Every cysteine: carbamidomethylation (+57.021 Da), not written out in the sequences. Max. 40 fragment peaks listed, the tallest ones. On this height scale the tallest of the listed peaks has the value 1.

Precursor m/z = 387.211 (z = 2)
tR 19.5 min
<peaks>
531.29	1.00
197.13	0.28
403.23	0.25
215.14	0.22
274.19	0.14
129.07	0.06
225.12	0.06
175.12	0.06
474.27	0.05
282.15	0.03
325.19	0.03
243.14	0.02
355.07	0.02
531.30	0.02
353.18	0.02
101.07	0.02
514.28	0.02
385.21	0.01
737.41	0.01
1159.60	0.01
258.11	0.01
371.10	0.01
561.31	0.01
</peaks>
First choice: EIGAEVR (firm)
Mods: none | Calculated monoisotopic mass: 772.4079 Da | Intensity explained: 82% | Cleavages seen: 5 of 6 | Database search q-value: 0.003 | Precursor neutral mass: 772.407 Da | Residues whose order the peaks leave open: E1-I2
Ions assigned: 175.12 is y1, 274.19 is y2, 403.23 is y3, 474.27 is y4, 531.29 is y5, 243.14 is b2, 385.21 is y3-18, 225.12 is b2-18, 282.15 is b3-18, 353.18 is b4-18, 215.14 is a2, 129.07 is internal GA, 258.11 is internal GAE

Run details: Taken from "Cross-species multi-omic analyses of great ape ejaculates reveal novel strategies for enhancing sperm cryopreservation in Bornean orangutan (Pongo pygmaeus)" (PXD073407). The study's record names Pan troglodytes and Pongo pygmaeus. The sample: material: sperm cells. Proteolysis was carried out with trypsin. Spectra were acquired on Orbitrap Fusion.